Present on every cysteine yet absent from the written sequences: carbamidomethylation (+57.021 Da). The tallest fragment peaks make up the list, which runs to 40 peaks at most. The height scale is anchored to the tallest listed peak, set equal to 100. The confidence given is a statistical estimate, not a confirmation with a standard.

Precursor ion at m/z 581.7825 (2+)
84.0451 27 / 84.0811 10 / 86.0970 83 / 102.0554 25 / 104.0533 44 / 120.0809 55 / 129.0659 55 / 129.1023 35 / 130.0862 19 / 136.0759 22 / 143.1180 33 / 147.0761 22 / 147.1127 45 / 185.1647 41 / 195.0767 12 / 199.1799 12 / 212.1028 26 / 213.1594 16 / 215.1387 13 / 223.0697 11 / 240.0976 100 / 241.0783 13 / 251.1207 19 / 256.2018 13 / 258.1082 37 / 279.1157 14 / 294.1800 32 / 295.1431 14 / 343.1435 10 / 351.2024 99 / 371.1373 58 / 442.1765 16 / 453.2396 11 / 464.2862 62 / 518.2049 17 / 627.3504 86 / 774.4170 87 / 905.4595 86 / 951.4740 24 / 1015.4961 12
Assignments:
y1: 147.1127
y2: 294.1800
y3: 351.2024
y4: 464.2862
y5: 627.3504
y6: 774.4170
y7: 905.4595
b2: 258.1082
y1-18: 129.1023
y1-17: 130.0862
b2-18: 240.0976
b3-18: 371.1373
b4-18: 518.2049
a1: 102.0554
MF-28 internal: 251.1207
MF internal: 279.1157
MFY internal: 442.1765
imm. E-18: 84.0451
imm. K-17: 84.0811
imm. L/I: 86.0970
imm. M: 104.0533
imm. F: 120.0809
imm. Y: 136.0759
Assignment: EQMFYIGFK
Estimated confidence: very high
Alternative assignments: nothing close
Modifications: none; Share of listed intensity explained: 76%; Bond coverage: 7 of 8; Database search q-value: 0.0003; Protein: Flavin-containing monooxygenase FMO GS-OX-like 2 (At1g12200, Q9FWW9); Residues: 415-423; Precursor neutral mass: 1161.550 Da; Order not shown by the fragments: E1-Q2

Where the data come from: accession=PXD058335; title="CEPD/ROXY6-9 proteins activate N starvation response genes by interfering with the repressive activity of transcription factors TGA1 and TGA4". The sample analysed here came from Arabidopsis thaliana. Digestion enzyme: trypsin. Acquired on Q Exactive HF. Fragment peaks have been charge-reduced to 1+ wherever their charge could be determined.